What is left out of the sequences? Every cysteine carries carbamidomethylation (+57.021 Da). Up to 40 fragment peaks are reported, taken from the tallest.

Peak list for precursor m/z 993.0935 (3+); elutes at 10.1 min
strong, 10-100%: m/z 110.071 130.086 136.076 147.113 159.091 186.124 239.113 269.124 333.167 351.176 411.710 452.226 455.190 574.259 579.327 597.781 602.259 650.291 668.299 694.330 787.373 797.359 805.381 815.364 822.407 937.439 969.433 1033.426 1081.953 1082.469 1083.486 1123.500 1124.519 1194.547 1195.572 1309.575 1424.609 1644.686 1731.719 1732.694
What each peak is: y1 147.113, y4 579.327, y6 822.407, y6^2 411.710, y7 937.439, y8 1123.500, y9 1194.547, y9^2 597.781, y10 1309.575, y11 1424.609, y13 1644.686, y14 1731.719, y17^2 1033.426, y18^2 1081.953, b3 351.176, b4 452.226, b6 668.299, b7 815.364, b9 969.433, b10 1083.486, y1-NH3 130.086, y6-NH3 805.381, b3-H2O 333.167, b6-H2O 650.291, b7-H2O 797.359, a2 186.124, a7 787.373, internal HT 239.113, internal PGN 269.124, internal HTTD 455.190, imm. H 110.071, imm. Y 136.076, imm. W 159.091
Best candidate: NVHTTDFPGNYSGYDDAWDQDRFEK
Assignment confidence: near certain, 99%
PTMs: none; Monoisotopic mass: 2976.2587 Da; Precursor error: -0.0 ppm; Bond coverage: 17 of 24; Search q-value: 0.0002; Measured neutral mass: 2976.259 Da; Order not fixed by the main ion series: N1-H3, T5-D6, G13-Y14, Q20-D21, R22-E24

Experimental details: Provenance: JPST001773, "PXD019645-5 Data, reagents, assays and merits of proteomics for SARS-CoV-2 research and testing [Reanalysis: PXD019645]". The digestion used trypsin. These spectra were measured on Orbitrap Fusion Lumos.